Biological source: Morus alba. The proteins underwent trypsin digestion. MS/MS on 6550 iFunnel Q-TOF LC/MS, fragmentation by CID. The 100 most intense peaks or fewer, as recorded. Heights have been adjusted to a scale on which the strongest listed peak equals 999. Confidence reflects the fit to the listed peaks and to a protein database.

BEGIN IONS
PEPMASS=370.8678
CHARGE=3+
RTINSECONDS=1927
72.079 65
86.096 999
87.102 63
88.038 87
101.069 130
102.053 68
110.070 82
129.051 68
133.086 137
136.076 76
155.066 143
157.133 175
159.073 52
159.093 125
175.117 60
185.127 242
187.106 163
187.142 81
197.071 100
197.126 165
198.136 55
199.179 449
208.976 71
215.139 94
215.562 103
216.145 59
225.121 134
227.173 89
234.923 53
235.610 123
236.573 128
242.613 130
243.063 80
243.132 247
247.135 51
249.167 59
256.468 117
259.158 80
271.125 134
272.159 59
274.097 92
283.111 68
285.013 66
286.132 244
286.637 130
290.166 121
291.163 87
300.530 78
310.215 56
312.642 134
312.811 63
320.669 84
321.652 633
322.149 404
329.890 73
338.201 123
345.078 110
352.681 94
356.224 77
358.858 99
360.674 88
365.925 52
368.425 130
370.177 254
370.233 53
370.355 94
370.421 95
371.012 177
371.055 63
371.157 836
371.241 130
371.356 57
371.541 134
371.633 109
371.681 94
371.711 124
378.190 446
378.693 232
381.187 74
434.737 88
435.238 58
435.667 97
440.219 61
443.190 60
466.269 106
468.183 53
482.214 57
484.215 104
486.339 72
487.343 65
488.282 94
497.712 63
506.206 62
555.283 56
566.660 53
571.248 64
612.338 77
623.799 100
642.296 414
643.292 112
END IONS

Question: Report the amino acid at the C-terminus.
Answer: Arginine (R).

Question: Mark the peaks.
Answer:
y1 +R: 175.117
y4 +GHD: 484.215
y4^2+: 242.613
y5 +S: 571.248
y5^2+: 286.132
y6 +A: 642.296
y6^2+: 321.652
y7^2+ +L: 378.190
y8^2+ +L: 434.737
b2 +EL: 243.132
b3 +L: 356.224
y6-18^2+: 312.642
b2-18: 225.121
b3-18: 338.201
a1: 102.053
a2: 215.139
internal-LAS: 272.159
L/I immonium: 86.096
D immonium: 88.038
H immonium: 110.070
y7^2+ isotope: 378.693
y8^2+ isotope: 435.238

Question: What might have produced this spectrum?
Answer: ELLLASGHDR, confident, 99%

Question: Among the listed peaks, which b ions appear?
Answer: b2 and b3.

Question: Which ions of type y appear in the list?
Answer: y1, y4, y5, y6, y7 and y8.

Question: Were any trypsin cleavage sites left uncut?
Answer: Missed sites: 0.